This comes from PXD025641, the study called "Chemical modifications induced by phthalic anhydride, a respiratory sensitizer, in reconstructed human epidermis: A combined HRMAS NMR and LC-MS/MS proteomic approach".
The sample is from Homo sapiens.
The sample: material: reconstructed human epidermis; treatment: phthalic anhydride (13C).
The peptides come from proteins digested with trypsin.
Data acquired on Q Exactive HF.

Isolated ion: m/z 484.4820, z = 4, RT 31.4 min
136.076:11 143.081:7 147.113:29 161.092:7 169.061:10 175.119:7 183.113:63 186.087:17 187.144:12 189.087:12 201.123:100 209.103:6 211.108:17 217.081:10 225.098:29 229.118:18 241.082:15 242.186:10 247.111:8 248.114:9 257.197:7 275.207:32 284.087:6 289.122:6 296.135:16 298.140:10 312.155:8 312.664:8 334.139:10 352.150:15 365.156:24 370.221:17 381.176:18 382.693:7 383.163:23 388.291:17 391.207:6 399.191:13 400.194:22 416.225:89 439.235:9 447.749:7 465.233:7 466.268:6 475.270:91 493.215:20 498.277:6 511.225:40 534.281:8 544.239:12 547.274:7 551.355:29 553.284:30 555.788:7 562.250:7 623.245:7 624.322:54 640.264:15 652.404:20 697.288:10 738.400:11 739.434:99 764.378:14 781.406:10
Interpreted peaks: y1 +R 175.119, y4 +PGS 416.225, y5 +H 553.284, y6 +A 624.322, y6++ 312.664, y7 +R[Deamidated] 781.406, y7++ 391.207, y8++ +I 447.749, y9++ +T 498.277, y10++ +D 555.788, b2 +HS 225.098, b3 +A 296.135, b4 +S 383.163, b5 +Q 511.225, b6 +E 640.264, b7 +G 697.288, y7-NH3 764.378, y7-NH3++ 382.693, y8-NH3++ 439.235, b4-H2O 365.156, b5-H2O 493.215, b5-H2O++ 247.111, b6-NH3 623.245
Peptide: HSASQEGQDTIR[Deamidated]AHPGSR
Confidence: 90%
Theoretical neutral mass: 1933.8991 Da; Mass error: -0.1 ppm; Explained intensity: 35%; Bond coverage: 14 of 17; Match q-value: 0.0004